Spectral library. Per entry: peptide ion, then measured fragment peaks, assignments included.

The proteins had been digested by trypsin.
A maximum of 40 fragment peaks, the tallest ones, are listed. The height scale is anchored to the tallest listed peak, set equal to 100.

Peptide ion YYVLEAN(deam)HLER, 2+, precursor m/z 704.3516
130.052 7
136.076 100 imm. Y
141.423 7
147.045 7
163.708 6
184.443 8
185.163 8
235.143 9
299.138 67 a2
320.129 7
327.133 44 b2
369.498 7
372.337 7
426.201 8 b3
554.303 58 y4
669.327 11 y5
740.360 11 y6
869.408 16 y7
925.392 8
982.479 17
Confidence: confident, 99%